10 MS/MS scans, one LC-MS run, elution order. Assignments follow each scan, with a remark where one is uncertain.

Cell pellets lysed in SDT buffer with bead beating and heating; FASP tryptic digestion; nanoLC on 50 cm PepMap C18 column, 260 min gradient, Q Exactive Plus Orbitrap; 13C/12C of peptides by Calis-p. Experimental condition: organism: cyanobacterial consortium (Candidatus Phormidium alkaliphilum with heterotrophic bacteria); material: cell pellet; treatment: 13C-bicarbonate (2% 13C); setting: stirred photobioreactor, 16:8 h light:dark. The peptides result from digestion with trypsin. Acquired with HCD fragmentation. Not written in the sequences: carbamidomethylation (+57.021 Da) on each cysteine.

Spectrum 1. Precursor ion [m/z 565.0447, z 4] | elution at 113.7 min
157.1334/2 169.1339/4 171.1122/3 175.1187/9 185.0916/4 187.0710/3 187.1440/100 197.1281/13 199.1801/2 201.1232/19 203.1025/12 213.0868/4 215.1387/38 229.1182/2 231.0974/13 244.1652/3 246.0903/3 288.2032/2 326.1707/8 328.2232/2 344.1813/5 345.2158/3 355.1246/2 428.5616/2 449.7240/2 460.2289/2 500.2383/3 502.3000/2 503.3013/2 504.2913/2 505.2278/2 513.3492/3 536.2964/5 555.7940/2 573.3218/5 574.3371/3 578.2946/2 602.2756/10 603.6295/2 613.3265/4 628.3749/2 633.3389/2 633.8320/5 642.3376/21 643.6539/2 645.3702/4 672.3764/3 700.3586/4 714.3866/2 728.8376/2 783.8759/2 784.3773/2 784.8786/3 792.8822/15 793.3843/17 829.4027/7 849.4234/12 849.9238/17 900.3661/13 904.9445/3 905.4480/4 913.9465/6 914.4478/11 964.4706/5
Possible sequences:
* TLLTELGEDPDREGLRDTPK picked at isotope +2 (very likely)
Observed mass: 2256.150 Da (M+2 peak)
Peak annotations: 171.1122 -> internal-LG, 185.0916 -> internal-DP-CO, 187.0710 -> internal-GE, 187.1440 -> a2, 197.1281 -> b2-H2O, 203.1025 -> internal-TE-CO, 213.0868 -> internal-DP, 215.1387 -> b2, 231.0974 -> internal-TE, 244.1652 -> y2, 326.1707 -> internal-LTE-H2O, 328.2232 -> b3, 344.1813 -> internal-LTE, 345.2158 -> y3, 428.5616 -> y11^3, 536.2964 -> y9^2, 633.3389 -> y11-H2O^2, 642.3376 -> y11^2, 783.8759 -> y14-H2O^2, 784.3773 -> y14-NH3^2, 784.8786 -> y14-NH3^2 iso1, 792.8822 -> y14^2, 793.3843 -> y14^2 iso1, 849.4234 -> y15^2, 849.9238 -> y15^2 iso1, 904.9445 -> y16-H2O^2, 905.4480 -> y16-H2O^2 iso1, 913.9465 -> y16^2, 914.4478 -> y16^2 iso1, 964.4706 -> y17^2

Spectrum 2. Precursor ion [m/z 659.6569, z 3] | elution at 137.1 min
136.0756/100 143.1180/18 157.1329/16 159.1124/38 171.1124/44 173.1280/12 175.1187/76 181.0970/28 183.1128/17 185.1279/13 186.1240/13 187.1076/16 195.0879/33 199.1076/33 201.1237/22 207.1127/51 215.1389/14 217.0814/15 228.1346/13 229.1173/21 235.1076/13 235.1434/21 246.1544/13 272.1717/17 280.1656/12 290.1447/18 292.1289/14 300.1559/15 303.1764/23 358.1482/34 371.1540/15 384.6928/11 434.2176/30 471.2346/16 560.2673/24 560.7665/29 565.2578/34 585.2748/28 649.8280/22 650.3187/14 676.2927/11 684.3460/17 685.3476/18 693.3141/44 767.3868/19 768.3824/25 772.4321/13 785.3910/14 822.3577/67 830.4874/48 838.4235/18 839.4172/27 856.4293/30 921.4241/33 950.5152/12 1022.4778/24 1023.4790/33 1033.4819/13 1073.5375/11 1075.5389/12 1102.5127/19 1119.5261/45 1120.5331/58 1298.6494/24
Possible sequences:
* GHYLNVTAPTVEEMMKR picked at isotope +1 (very likely)
Observed mass: 1975.949 Da (M+1 peak)
Peak annotations: 136.0756 -> imm(Y), 175.1187 -> y1, 195.0879 -> b2, 358.1482 -> b3, 384.6928 -> b7-NH3^2, 471.2346 -> b4, 585.2748 -> b5, 684.3460 -> b6, 685.3476 -> b6 iso1, 767.3868 -> b7-H2O, 785.3910 -> b7, 838.4235 -> b8-H2O, 856.4293 -> b8, 1023.4790 -> y8, 1120.5331 -> y9

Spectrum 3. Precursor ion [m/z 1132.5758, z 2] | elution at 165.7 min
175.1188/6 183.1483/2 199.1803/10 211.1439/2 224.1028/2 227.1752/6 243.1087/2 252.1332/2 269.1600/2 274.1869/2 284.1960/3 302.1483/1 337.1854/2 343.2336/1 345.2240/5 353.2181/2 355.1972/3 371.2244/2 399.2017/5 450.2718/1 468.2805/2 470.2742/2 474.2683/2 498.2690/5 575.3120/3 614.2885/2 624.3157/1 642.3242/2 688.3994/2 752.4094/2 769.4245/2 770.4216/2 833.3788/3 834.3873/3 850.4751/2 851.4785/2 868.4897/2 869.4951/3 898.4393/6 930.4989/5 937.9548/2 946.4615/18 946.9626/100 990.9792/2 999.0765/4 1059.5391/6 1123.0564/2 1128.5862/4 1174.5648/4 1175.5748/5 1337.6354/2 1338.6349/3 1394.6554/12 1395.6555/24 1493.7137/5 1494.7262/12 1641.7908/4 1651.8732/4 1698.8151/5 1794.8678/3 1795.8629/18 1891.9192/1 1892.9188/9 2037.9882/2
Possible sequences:
* LIGSPPGFVGYDEGGQLTEAVR picked at isotope +2 (near certain)
Observed mass: 2263.137 Da (M+2 peak)
Peak annotations: 175.1188 -> y1, 199.1803 -> a2, 227.1752 -> b2, 243.1087 -> internal-GGQ, 252.1332 -> internal-PPG, 274.1869 -> y2, 284.1960 -> b3, 302.1483 -> internal-PGF, 343.2336 -> a4, 345.2240 -> y3, 353.2181 -> b4-H2O, 355.1972 -> internal-IGSP, 371.2244 -> b4, 399.2017 -> internal-PPGF, 450.2718 -> b5-H2O, 468.2805 -> b5, 474.2683 -> y4, 498.2690 -> internal-PPGFV, 575.3120 -> y5, 688.3994 -> y6, 769.4245 -> b8, 770.4216 -> b8 iso1, 850.4751 -> b9-H2O, 851.4785 -> b9-H2O iso1, 868.4897 -> b9, 869.4951 -> b9 iso1, 930.4989 -> y9, 937.9548 -> y18-NH3^2, 946.4615 -> y18^2, 946.9626 -> y18^2 iso1, 1059.5391 -> y10, 1123.0564 -> p-NH3^2, 1174.5648 -> y11, 1175.5748 -> y11 iso1, 1337.6354 -> y12, 1338.6349 -> y12 iso1, 1394.6554 -> y13, 1395.6555 -> y13 iso1, 1493.7137 -> y14, 1494.7262 -> y14 iso1, 1794.8678 -> y17, 1795.8629 -> y17 iso1, 1891.9192 -> y18, 1892.9188 -> y18 iso1

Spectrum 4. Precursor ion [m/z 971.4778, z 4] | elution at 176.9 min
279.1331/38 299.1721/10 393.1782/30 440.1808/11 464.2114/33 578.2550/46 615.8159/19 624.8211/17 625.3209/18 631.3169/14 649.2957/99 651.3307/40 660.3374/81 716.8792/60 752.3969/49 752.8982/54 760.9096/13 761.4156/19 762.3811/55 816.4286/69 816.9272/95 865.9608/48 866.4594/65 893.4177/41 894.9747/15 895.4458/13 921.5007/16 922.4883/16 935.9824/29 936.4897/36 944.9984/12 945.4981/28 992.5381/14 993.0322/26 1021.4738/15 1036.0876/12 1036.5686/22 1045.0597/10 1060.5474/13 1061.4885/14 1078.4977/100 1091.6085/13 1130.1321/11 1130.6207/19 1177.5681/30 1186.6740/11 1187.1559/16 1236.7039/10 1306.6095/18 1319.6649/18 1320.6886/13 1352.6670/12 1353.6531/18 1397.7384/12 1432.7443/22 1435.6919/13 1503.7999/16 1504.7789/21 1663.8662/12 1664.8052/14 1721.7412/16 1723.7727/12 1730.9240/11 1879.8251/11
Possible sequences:
* IAAHARPVEDSTAIAQVGTISAGNDEEVGQMIANAMDK picked at isotope +2 (near certain)
Observed mass: 3881.882 Da (M+2 peak)
Peak annotations: 299.1721 -> internal-AQV, 393.1782 -> y3, 464.2114 -> y4, 578.2550 -> y5, 615.8159 -> b12-H2O^2, 624.8211 -> b12^2, 625.3209 -> b12^2 iso1, 649.2957 -> y6, 651.3307 -> b13-H2O^2, 660.3374 -> b13^2, 716.8792 -> b14^2, 752.3969 -> b15^2, 752.8982 -> b15^2 iso1, 762.3811 -> y7, 816.4286 -> b16^2, 816.9272 -> b16^2 iso1, 865.9608 -> b17^2, 866.4594 -> b17^2 iso1, 893.4177 -> y8, 935.9824 -> b19-H2O^2, 936.4897 -> b19-NH3^2, 944.9984 -> b19^2, 945.4981 -> b19^2 iso1, 992.5381 -> b20-H2O^2, 993.0322 -> b20-NH3^2, 1021.4738 -> y9, 1045.0597 -> b21^2, 1060.5474 -> b10, 1061.4885 -> y10-NH3, 1078.4977 -> y10, 1177.5681 -> y11, 1306.6095 -> y12, 1319.6649 -> b13, 1352.6670 -> b27^2, 1432.7443 -> b14, 1503.7999 -> b15, 1721.7412 -> y16, 1730.9240 -> b17, 1879.8251 -> y18

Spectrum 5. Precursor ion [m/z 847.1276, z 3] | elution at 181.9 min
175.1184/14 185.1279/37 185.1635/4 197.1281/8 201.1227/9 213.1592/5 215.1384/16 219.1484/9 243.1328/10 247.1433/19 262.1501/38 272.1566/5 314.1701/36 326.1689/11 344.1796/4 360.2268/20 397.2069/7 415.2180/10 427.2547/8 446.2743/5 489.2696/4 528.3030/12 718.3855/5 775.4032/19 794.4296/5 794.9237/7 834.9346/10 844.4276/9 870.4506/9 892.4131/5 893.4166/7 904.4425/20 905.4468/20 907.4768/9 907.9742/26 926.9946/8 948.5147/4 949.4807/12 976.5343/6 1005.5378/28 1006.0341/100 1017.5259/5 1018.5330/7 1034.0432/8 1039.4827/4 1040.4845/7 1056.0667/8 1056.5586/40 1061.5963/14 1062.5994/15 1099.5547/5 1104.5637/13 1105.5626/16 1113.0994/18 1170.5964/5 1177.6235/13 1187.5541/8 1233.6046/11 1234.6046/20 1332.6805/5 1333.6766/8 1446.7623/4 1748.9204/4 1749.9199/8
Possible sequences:
* AIEITPVPETRPGDIPIFITDSR picked at isotope +2 (very likely)
Observed mass: 2538.361 Da (M+2 peak)
Peak annotations: 175.1184 -> y1, 185.1279 -> b2, 262.1501 -> y2, 314.1701 -> b3, 326.1689 -> internal-VPE, 344.1796 -> internal-EIT, 427.2547 -> b4, 528.3030 -> b5, 794.4296 -> y14^2, 907.4768 -> y16^2, 907.9742 -> y16^2 iso1, 948.5147 -> y8, 1005.5378 -> y18^2, 1006.0341 -> y18^2 iso1, 1056.0667 -> y19^2, 1061.5963 -> y9, 1062.5994 -> y9 iso1

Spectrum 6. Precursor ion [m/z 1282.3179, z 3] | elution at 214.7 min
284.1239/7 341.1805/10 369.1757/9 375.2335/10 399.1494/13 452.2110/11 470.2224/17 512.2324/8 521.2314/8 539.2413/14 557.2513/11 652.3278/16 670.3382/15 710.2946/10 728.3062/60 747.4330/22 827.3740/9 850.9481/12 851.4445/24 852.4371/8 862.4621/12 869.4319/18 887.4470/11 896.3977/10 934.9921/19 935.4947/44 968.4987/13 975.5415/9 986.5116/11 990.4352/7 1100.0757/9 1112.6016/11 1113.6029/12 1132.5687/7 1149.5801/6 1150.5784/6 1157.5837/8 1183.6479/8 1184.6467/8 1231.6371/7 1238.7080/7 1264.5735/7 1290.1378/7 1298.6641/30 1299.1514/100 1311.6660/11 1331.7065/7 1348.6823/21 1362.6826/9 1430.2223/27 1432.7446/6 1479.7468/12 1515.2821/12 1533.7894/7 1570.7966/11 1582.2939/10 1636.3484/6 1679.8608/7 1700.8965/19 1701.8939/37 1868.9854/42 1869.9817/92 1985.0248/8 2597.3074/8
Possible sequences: unknown
Observed mass: 3843.932 Da

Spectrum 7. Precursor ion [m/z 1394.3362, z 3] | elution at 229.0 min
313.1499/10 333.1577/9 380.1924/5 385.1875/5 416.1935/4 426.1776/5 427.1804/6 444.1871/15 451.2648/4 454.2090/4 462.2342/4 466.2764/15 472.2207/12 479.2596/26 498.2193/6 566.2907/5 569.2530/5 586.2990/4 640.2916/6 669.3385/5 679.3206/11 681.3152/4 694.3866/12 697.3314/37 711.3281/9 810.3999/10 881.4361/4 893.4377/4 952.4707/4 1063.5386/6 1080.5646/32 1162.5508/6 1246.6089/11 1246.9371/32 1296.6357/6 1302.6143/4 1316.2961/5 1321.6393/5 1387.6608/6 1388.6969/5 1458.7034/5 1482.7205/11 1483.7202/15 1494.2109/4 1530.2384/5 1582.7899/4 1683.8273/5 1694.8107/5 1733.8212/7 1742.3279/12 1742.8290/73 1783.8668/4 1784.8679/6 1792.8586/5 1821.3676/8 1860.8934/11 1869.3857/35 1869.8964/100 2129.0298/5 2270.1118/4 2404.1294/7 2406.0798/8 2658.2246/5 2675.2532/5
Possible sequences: unassigned
Observed mass: 4179.987 Da

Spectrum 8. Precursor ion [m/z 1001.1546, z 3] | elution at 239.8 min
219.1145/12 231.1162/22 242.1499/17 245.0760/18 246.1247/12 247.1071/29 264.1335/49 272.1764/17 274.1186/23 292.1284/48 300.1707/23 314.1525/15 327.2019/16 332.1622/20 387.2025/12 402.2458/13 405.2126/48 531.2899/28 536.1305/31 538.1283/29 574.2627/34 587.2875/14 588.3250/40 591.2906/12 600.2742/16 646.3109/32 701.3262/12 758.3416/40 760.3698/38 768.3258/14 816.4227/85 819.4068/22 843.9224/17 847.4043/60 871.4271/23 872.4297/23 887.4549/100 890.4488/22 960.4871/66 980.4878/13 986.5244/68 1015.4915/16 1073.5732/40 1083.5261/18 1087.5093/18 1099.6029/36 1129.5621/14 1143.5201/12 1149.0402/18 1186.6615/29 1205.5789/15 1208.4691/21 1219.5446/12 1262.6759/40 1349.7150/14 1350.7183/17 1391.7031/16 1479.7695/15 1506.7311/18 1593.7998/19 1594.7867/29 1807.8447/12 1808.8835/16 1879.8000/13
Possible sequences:
* QYIWLMN[+0.9840]ELDVDEYLILSGDHLYR picked at isotope +2 (likely)
* QYIWLMNELDVDEYLILSGDHLYR picked at isotope +3 (long shot)
Either deamidation, or the instrument picked a heavier isotope.
Observed mass: 3000.442 Da (M+2 peak)
Peak annotations under the best match: 264.1335 -> a2, 274.1186 -> b2-H2O, 292.1284 -> b2, 387.2025 -> b3-H2O, 405.2126 -> b3, 574.2627 -> b4-NH3, 588.3250 -> y4, 591.2906 -> b4, 760.3698 -> y6, 847.4043 -> y7, 960.4871 -> y8, 1073.5732 -> y9, 1186.6615 -> y10, 1349.7150 -> y11, 1350.7183 -> y11 iso1, 1593.7998 -> y13

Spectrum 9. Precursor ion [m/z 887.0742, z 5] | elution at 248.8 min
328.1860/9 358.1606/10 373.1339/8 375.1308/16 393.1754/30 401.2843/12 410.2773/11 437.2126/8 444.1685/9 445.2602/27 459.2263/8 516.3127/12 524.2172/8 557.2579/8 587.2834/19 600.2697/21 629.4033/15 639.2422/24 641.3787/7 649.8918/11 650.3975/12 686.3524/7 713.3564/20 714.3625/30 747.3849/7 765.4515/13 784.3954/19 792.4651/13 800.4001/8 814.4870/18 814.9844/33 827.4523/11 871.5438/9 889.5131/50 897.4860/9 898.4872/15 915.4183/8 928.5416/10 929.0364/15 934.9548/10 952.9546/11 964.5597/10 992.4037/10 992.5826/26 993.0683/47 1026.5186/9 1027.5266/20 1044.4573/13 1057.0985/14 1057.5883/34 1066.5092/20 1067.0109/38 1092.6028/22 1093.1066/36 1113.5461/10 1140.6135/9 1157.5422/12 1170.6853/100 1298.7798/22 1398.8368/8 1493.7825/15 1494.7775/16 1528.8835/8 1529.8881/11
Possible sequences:
* TYQMDPANAIEAIKEVELDIAEGADIVMVKPALPYLDIIR picked at isotope +3 (very likely)
Observed mass: 4430.335 Da (M+3 peak)
Peak annotations: 328.1860 -> internal-DIV, 358.1606 -> internal-EVE, 373.1339 -> internal-EGAD, 375.1308 -> internal-QMD, 393.1754 -> b3, 401.2843 -> y3, 410.2773 -> internal-KPAL, 445.2602 -> y7^2, 459.2263 -> internal-DIVM, 516.3127 -> y4, 524.2172 -> b4, 629.4033 -> y5, 639.2422 -> b5, 641.3787 -> y11-NH3^2, 649.8918 -> y11^2, 650.3975 -> y11^2 iso1, 792.4651 -> y6, 814.4870 -> y14^2, 814.9844 -> y14^2 iso1, 889.5131 -> y7, 928.5416 -> y16^2, 929.0364 -> y16^2 iso1, 992.4037 -> b9, 992.5826 -> y18^2, 1057.0985 -> y19^2, 1066.5092 -> b19^2, 1067.0109 -> b19^2 iso1, 1092.6028 -> y20^2, 1093.1066 -> y20^2 iso1, 1170.6853 -> y10, 1298.7798 -> y11, 1528.8835 -> y13, 1529.8881 -> y13 iso1

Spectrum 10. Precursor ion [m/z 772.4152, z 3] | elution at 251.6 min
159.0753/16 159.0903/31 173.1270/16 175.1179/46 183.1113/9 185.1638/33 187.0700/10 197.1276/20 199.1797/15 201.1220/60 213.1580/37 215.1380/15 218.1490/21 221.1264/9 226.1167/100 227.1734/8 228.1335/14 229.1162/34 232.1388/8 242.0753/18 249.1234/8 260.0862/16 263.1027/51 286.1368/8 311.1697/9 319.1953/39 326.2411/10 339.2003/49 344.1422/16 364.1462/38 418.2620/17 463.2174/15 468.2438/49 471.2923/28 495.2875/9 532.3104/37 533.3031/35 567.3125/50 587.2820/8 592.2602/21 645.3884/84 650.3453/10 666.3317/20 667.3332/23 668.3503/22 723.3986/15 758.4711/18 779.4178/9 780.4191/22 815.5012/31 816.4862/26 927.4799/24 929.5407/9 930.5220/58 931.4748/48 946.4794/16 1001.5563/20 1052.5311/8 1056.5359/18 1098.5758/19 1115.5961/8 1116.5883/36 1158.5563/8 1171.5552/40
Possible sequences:
* GVPQIEVTFDIDAN[+0.9840]GILNVTAK (very likely)
Observed mass: 2314.224 Da
Peak annotations: 201.1220 -> y2-NH3, 218.1490 -> y2, 286.1368 -> internal-N[+0.9840]GI, 319.1953 -> y3, 339.2003 -> internal-PQI, 344.1422 -> internal-DID, 364.1462 -> internal-TFD, 418.2620 -> y4, 463.2174 -> internal-VTFD, 468.2438 -> internal-PQIE, 495.2875 -> b5, 532.3104 -> y5, 567.3125 -> internal-PQIEV, 645.3884 -> y6, 723.3986 -> b7, 758.4711 -> y7, 815.5012 -> y8, 930.5220 -> y9, 1001.5563 -> y10, 1098.5758 -> y11-H2O, 1116.5883 -> y11